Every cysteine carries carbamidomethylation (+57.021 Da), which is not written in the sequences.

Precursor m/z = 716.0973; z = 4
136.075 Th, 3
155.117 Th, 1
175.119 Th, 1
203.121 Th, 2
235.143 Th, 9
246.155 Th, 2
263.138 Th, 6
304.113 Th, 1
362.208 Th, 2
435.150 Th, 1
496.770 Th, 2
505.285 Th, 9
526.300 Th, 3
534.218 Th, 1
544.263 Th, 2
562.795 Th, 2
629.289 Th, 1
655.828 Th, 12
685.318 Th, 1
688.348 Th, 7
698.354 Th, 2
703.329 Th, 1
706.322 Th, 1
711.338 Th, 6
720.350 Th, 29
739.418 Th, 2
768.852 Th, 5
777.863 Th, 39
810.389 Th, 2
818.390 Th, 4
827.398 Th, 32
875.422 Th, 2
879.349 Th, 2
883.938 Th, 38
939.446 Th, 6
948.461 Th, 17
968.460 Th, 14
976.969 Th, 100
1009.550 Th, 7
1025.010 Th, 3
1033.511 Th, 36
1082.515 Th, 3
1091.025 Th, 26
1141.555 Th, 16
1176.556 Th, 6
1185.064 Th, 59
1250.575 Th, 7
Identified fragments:
175.119,y1 +R
246.155,y2 +A
739.418,y6
505.285,y8++ +NR
562.795,y9++ +D
655.828,y11++ +GE
720.350,y12++ +E
777.863,y13++ +D
827.398,y14++ +V
883.938,y15++ +L
948.461,y16++ +E
976.969,y17++ +G
1033.511,y18++ +L
1091.025,y19++ +D
1141.555,y20++ +T
1185.064,y21++ +S
1250.575,y22++ +M
263.138,b2 +YV
362.208,b3 +V
496.770,y8-NH3++
711.338,y12-H2O++
768.852,y13-H2O++
818.390,y14-H2O++
875.422,y15-NH3++
939.446,y16-H2O++
968.460,y17-NH3++
1082.515,y19-NH3++
1176.556,y21-NH3++
235.143,a2
304.113,STD internal
435.150,MSTD internal
136.075,imm. Y
Putative peptide: YVVMSTDLGELVDEGEDNRHKVEAR
Match probability: 99%
Modified residues: none
Elemental formula: C120H193N35O44S
Precursor error: -2.1 ppm
Matched intensity: 94%
Protein match: UspA domain-containing protein (PPAR00522_LOCUS14004, A0A7S0VC41)
Location: 44-68
Residues whose order the peaks leave open: Y1-V2, G15-E16, N18-R19, H20-E23

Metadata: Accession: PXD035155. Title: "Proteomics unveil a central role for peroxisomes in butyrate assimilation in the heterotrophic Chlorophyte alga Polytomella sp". The sample analysed here came from Polytomella sp. SAG 198.80. Conditions of this sample: strain: SAG 198.80; material: cells; medium: HBP medium with butyrate (1 gC/L); time: exponential growth phase. The proteins underwent trypsin digestion. Measurements were performed with Q Exactive HF as the instrument.